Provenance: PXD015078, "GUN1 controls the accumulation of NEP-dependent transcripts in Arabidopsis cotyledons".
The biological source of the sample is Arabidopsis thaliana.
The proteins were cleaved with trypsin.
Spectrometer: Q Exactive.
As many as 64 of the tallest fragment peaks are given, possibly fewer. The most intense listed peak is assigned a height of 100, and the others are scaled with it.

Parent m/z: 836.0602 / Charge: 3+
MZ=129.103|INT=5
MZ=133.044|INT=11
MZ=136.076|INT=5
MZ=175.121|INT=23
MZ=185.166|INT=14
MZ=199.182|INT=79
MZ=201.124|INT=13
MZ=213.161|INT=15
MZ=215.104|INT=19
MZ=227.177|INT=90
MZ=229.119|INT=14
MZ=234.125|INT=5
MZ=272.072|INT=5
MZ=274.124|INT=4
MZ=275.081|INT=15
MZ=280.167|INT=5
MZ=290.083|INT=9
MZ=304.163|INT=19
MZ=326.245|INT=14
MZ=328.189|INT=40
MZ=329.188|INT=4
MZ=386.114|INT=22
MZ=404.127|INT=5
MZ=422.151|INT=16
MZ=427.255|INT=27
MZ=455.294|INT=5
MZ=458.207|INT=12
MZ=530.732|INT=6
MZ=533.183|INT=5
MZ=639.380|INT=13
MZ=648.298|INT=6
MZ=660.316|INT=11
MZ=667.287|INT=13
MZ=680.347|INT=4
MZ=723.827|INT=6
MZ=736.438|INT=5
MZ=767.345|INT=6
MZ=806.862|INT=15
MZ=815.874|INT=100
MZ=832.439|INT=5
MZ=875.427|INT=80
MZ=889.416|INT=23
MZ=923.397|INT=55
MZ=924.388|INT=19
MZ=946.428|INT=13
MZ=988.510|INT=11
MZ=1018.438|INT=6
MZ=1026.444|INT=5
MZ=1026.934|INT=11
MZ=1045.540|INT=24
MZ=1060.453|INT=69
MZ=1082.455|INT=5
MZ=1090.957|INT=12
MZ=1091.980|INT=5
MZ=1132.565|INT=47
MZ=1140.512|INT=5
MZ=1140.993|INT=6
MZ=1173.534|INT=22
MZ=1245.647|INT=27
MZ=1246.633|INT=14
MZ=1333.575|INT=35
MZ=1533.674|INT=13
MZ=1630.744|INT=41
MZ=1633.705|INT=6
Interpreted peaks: y1 (175.121); y2 (304.163); y5 (648.298); y8 (923.397); y9 (1060.453); y9(2+) (530.732); y10 (1173.534); y11 (1333.575); y11(2+) (667.287); y12(2+) (723.827); y13 (1533.674); y13(2+) (767.345); y14 (1630.744); y14(2+) (815.874); y15(2+) (889.416); y16(2+) (946.428); y17(2+) (1026.444); y18(2+) (1090.957); y19(2+) (1140.512); b2 (227.177); b3 (326.245); b4 (455.294); y14-H2O(2+) (806.862); y18-NH3(2+) (1082.455); a2 (199.182); int. LV-CO (185.166); int. SI (201.124); int. LV (213.161); int. VE (229.119); int. EC[+57.0215]-H2O (272.072); int. IC[+57.0215] (274.124); int. C[+57.0215]N (275.081); int. EC[+57.0215] (290.083); int. EC[+57.0215]N-H2O (386.114); int. EC[+57.0215]N (404.127); int. C[+57.0215]NF (422.151); int. PSIC[+57.0215] (458.207); immonium C(cam) (133.044)
Sequence: LLVEC[+57.0215]NFPSIC[+57.0215]IHSGMSQEER, probability 0.99
Modified residues: carbamidomethylation on C5 and carbamidomethylation on C11 | Molecular formula: C105H168N30O35S3 | Calculated monoisotopic mass: 2505.1451 Da | Neutral mass: 2505.159 Da